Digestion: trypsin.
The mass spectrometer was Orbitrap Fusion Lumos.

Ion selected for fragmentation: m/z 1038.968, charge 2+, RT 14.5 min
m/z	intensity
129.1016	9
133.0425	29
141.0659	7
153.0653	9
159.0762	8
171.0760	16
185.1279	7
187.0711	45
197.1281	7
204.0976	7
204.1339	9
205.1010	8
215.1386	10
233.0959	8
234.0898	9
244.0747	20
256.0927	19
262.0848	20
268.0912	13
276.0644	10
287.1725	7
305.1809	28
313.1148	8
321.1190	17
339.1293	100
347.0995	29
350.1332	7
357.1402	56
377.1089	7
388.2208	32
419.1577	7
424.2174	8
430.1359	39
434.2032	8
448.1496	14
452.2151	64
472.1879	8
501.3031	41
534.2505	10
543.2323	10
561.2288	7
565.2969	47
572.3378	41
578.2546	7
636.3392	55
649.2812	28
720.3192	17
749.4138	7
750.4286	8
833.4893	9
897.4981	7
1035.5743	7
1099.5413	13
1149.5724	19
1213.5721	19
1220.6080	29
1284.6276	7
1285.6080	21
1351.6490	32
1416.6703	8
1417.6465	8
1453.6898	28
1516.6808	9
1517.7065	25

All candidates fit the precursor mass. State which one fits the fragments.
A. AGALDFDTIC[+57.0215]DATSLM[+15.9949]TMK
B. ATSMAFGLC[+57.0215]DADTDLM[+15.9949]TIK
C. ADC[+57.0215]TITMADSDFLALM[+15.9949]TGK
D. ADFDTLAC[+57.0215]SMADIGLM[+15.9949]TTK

Candidate C: ADC[+57.0215]TITMADSDFLALM[+15.9949]TGK. b and y ions with a match: 0 for A, 0 for B, 13 for C and 1 for D.

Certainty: 0.99
Fragment annotation: {"y4": 452.2151, "y6": 636.3392, "y5": 565.2969, "b2": 187.0711, "y5-CH4SO": 501.3031, "y6-CH4SO": 572.3378, "b4-H2O": 430.1359, "y13-CH4SO": 1351.6490, "y4-CH4SO": 388.2208, "imm C(cam)": 133.0425, "y12-CH4SO": 1220.6080, "b3": 347.0995, "y3": 305.1809, "y11": 1213.5721, "y11-CH4SO": 1149.5724, "b4": 448.1496, "b5-H2O": 543.2323, "y2": 204.1339, "y14": 1516.6808, "y1-H2O": 129.1016, "a2": 159.0762, "y4-H2O": 434.2032, "y7": 749.4138, "internal SDF": 350.1332, "b5": 561.2288, "y3-H2O": 287.1725, "internal DC[+57.0215]T": 377.1089, "y12": 1284.6276, "internal TMAD": 419.1577}